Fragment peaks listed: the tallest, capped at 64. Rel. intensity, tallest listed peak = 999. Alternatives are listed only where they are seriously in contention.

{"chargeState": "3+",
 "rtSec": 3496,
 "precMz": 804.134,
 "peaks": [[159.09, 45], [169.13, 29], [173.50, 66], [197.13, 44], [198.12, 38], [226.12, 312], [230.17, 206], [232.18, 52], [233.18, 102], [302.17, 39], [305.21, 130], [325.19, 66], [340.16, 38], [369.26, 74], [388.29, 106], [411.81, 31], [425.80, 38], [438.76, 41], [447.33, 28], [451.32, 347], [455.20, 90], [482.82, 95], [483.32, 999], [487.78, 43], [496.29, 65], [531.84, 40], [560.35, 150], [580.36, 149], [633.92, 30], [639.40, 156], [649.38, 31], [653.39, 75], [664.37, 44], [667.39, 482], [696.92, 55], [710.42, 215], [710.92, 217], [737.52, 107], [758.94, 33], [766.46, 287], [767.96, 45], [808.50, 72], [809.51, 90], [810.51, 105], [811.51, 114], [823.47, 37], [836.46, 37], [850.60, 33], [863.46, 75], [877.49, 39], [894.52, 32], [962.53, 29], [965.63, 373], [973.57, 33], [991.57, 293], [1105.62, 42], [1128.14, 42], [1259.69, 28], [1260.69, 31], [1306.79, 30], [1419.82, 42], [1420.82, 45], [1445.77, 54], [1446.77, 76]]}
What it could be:
1. [TMTpro]-K[TMTpro]LDPGWNPQVSEK[TMTpro] (prob. 0.99)
Mods: a TMTpro tag on the N-terminus, a TMTpro tag on K1 and a TMTpro tag on K13
Explained intensity: 74%
Backbone bonds with an ion: 12 of 12
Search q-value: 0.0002
Protein's organism: Rattus norvegicus
Measured neutral mass: 2409.380 Da
Residues whose order the peaks leave open: none
Interpreted peaks: b3++ (483.32), y3 (667.39), b3 (965.63), y1 (451.32), internal PQ (226.12), y6 (991.57), y4 (766.46), b7++ M+1 (710.92), b7++ (710.42), b5++ (560.35), y2 (580.36), intact tag (305.21), b1 (737.52), internal PGWN (455.20), y10 M+1 (1446.77), b6++ (653.39), b1++ (369.26), internal PQV (325.19), y6++ (496.29), y10 (1445.77), b7 M+1 (1420.82), Imm-W (159.09), y6-NH3++ (487.78), y7 (1105.62), b7 (1419.82), y5-H2O++ (438.76), b4++ (531.84), y5-NH3 (877.49), internal NPQ (340.16), b2++ (425.80), internal PQ-CO (198.12), y6-H2O (973.57), b8++ (758.94), b2 (850.60), y5 (894.52), y3-H2O (649.38)

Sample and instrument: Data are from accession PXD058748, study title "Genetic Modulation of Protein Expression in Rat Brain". Biological source: Rattus norvegicus. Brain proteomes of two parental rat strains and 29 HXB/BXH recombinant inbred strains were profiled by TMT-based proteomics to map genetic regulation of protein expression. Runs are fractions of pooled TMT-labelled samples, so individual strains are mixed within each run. Sample details: material: whole brain. The protease here was trypsin. Which instrument and fragmentation? Orbitrap Fusion and HCD.